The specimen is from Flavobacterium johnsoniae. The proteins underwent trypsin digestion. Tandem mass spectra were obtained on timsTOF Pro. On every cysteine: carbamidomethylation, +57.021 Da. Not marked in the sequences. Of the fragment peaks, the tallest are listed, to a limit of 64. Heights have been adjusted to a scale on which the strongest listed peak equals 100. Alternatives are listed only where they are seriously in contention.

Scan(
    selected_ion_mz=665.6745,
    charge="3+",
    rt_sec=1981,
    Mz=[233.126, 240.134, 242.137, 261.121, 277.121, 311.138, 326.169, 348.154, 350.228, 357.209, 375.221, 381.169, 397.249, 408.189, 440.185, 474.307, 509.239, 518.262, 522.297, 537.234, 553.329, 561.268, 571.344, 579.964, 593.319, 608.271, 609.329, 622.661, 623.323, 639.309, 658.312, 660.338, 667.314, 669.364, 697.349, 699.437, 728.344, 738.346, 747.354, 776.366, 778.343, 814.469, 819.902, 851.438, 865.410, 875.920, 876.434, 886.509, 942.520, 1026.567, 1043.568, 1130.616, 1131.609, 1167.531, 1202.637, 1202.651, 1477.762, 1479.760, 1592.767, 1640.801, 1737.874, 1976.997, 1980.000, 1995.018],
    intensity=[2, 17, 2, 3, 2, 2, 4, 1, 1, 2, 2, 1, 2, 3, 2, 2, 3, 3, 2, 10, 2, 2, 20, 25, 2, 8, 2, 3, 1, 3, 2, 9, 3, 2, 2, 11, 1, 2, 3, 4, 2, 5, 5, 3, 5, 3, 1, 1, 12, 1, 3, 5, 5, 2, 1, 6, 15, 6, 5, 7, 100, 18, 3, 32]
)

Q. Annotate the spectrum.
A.
  375.221 y3 +EVK
  571.344 y5 +PV
  699.437 y6 +K
  350.228 y6^2
  814.469 y7 +D
  942.520 y9 +GA
  1043.568 y10 +T
  522.297 y10^2
  1130.616 y11 +S
  1477.762 y14 +FEA
  1640.801 y15 +Y
  1737.874 y16 +P
  579.964 y16^3
  622.661 y17^3 +K
  518.262 b4
  865.410 b7 +FEA
  357.209 y3-H2O
  553.329 y5-H2O
  1026.567 y10-NH3
  240.134 b2-H2O
  776.366 b6-H2O
  1995.018 precursor
  277.121 FE internal
  311.138 YF internal
  326.169 PVE internal
  348.154 FEA internal
  408.189 PYF internal
  440.185 YFE internal
  537.234 PYFE internal
  608.271 PYFEA internal

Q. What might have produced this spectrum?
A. EKPYFEASTGADKPVEVK
P(correct): 0.99